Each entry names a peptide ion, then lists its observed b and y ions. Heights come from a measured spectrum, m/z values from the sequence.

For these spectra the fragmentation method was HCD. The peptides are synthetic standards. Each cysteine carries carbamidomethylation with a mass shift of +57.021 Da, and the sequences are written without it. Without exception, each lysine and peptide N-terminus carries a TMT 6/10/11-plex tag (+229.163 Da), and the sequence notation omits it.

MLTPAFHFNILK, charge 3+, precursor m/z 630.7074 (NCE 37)
361.211 | 100 b1; 376.276 | 430 y1; 474.295 | 130 b2; 489.360 | 649 y2; 500.811 | 140 y6++; 514.283 | 440 b7++; 575.342 | 509 b3; 587.818 | 130 b8++; 602.444 | 280 y3; 644.839 | 270 b9++
658.390 | 40 y9++; 672.395 | 10 b4; 701.381 | 50 b10++; 708.914 | 20 y10++; 716.487 | 619 y4; 743.432 | 709 b5; 863.555 | 569 y5; 890.501 | 999 b6; 1000.614 | 60 y6; 1027.560 | 40 b7
1147.682 | 20 y7; 1315.772 | 20 y9

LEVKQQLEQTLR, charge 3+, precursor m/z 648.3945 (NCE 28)
175.119 | 999 y1; 288.203 | 110 y2; 343.254 | 330 b1; 389.251 | 80 y3; 464.815 | 420 b4++; 472.297 | 450 b2; 517.309 | 430 y4; 528.845 | 350 b5++; 571.365 | 190 b3; 592.874 | 709 b6++
646.352 | 210 y5; 686.909 | 220 y9++; 713.937 | 919 b8++; 736.443 | 490 y10++; 759.436 | 260 y6; 777.966 | 539 b9++; 800.965 | 450 y11++; 828.490 | 500 b10++; 885.032 | 579 b11++; 887.495 | 200 y7
928.623 | 40 b4; 1015.553 | 190 y8; 1372.811 | 40 y9

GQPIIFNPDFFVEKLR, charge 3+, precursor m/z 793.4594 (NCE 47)
175.119 | 150 y1; 287.192 | 270 b1; 288.203 | 40 y2; 323.234 | 30 y3++; 415.250 | 999 b2; 437.290 | 10 y5++; 510.824 | 10 y6++; 512.303 | 160 b3; 584.358 | 70 y7++; 625.387 | 509 b4
645.461 | 70 y3; 690.398 | 30 y9++; 738.471 | 220 b5; 774.503 | 40 y4; 873.572 | 50 y5; 885.540 | 50 b6; 999.582 | 30 b7; 1020.640 | 50 y6; 1167.709 | 110 y7; 1282.736 | 20 y8
1379.788 | 70 y9; 1493.831 | 10 y10; 1640.900 | 10 y11

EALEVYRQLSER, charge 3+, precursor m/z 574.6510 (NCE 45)
175.119 | 879 y1; 304.162 | 70 y2; 359.213 | 410 b1; 391.194 | 180 y3; 394.722 | 20 y6++; 430.250 | 819 b2; 476.254 | 30 y7++; 504.278 | 180 y4; 525.788 | 120 y8++; 543.334 | 709 b3
545.808 | 140 b7++; 590.309 | 20 y9++; 609.838 | 70 b8++; 632.336 | 250 y5; 646.852 | 20 y10++; 666.380 | 30 b9++; 672.377 | 999 b4; 682.370 | 100 y11++; 709.896 | 20 b10++; 771.445 | 350 b5
774.417 | 40 b11++; 1090.609 | 20 b7; 1218.668 | 10 b8; 1363.733 | 30 y11

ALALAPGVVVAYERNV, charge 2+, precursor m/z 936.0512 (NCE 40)
232.129 | 20 y2; 301.207 | 739 b1; 388.230 | 170 y3; 414.291 | 679 b2; 485.328 | 999 b3; 517.273 | 30 y4; 598.413 | 509 b4; 669.450 | 350 b5; 680.336 | 30 y5; 751.373 | 50 y6
820.490 | 10 b14++; 823.524 | 70 b7; 850.442 | 30 y7; 922.592 | 60 b8; 949.510 | 20 y8; 1021.661 | 20 b9; 1105.600 | 20 y10; 1202.653 | 200 y11; 1273.690 | 90 y12; 1386.774 | 50 y13
1457.811 | 50 y14; 1570.895 | 30 y15

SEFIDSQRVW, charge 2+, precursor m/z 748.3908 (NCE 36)
205.097 | 90 y1; 304.166 | 60 y2; 317.202 | 130 b1; 446.245 | 310 b2; 460.267 | 40 y3; 588.325 | 60 y4; 593.313 | 410 b3; 596.812 | 529 b8++; 646.346 | 90 b9++; 675.357 | 999 y5
706.397 | 290 b4; 790.384 | 110 y6; 821.424 | 849 b5; 903.468 | 70 y7; 908.456 | 140 b6; 1036.515 | 100 b7; 1050.537 | 170 y8; 1179.579 | 90 y9

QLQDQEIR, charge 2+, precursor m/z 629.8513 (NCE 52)
175.119 | 999 y1; 288.203 | 679 y2; 358.229 | 919 b1; 417.246 | 30 y3; 471.313 | 300 b2; 545.304 | 190 y4; 599.371 | 110 b3; 660.331 | 10 y5; 714.398 | 210 b4; 788.390 | 10 y6
842.457 | 30 b5; 901.474 | 10 y7

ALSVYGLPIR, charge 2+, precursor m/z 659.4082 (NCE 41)
175.119 | 839 y1; 288.203 | 40 y2; 301.207 | 629 b1; 385.256 | 260 y3; 414.291 | 330 b2; 498.340 | 60 y4; 501.323 | 559 b3; 555.361 | 100 y5; 600.392 | 599 b4; 718.425 | 190 y6
763.455 | 310 b5; 817.493 | 120 y7; 820.477 | 999 b6; 904.525 | 270 y8; 933.561 | 270 b7; 1017.609 | 270 y9

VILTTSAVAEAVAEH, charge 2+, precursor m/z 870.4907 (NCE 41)
156.077 | 999 y1; 285.119 | 100 y2; 329.239 | 430 b1; 356.156 | 180 y3; 442.323 | 410 b2; 455.225 | 40 y4; 526.262 | 30 y5; 555.407 | 370 b3; 649.833 | 30 y13++; 656.454 | 220 b4
726.342 | 20 y7; 757.502 | 130 b5; 844.534 | 240 b6; 915.571 | 410 b7; 1014.640 | 200 b8; 1085.677 | 90 b9; 1214.719 | 70 b10; 1285.756 | 30 b11; 1384.825 | 10 b12

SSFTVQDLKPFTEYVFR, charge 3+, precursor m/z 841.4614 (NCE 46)
175.119 | 959 y1; 317.202 | 599 b1; 322.187 | 200 y2; 404.234 | 779 b2; 421.256 | 120 y3; 551.303 | 719 b3; 584.319 | 450 y4; 652.350 | 999 b4; 708.398 | 30 y9++; 713.362 | 80 y5
732.927 | 190 b9++; 751.419 | 360 b5; 764.940 | 40 y10++; 854.987 | 40 b11++; 879.477 | 190 b6; 905.511 | 30 b12++; 961.478 | 100 y7; 994.504 | 719 b7; 1058.531 | 539 y8; 1107.588 | 90 b8
1415.788 | 30 y9; 1528.873 | 40 y10

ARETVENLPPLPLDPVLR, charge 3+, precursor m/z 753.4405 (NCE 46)
175.119 | 220 y1; 229.158 | 20 b2++; 288.203 | 40 y2; 293.679 | 20 b3++; 301.207 | 20 b1; 344.203 | 30 b4++; 387.271 | 10 y3; 393.737 | 30 b5++; 405.248 | 40 y7++; 457.308 | 30 b2
458.258 | 200 b6++; 484.324 | 999 y4; 515.280 | 290 b7++; 571.822 | 50 b8++; 586.351 | 10 b3; 599.351 | 30 y5; 620.348 | 30 b9++; 687.399 | 10 b4; 712.435 | 10 y6; 786.467 | 20 b5
809.488 | 90 y7; 915.510 | 80 b6; 922.572 | 10 y8; 1019.625 | 40 y9; 1029.553 | 120 b7; 1116.678 | 30 y10; 1142.637 | 10 b8

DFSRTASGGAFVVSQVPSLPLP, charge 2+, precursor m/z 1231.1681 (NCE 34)
116.071 | 110 y1; 229.155 | 70 y2; 326.207 | 280 y3; 345.197 | 70 b1; 439.292 | 70 y4; 492.266 | 20 b2; 623.376 | 150 y6; 663.836 | 140 b11++; 713.370 | 290 b12++; 722.445 | 20 y7
735.399 | 30 b4; 762.904 | 390 b13++; 806.420 | 230 b14++; 870.449 | 939 b15++; 919.984 | 999 b16++; 968.510 | 60 b17++; 994.516 | 30 b7; 1012.026 | 230 b18++; 1068.568 | 160 b19++; 1117.094 | 30 b20++
1173.636 | 70 b21++; 1179.596 | 20 b10; 1326.664 | 40 b11; 1425.732 | 60 b12; 1524.801 | 80 b13; 1611.833 | 30 b14; 1739.891 | 40 b15; 1838.960 | 110 b16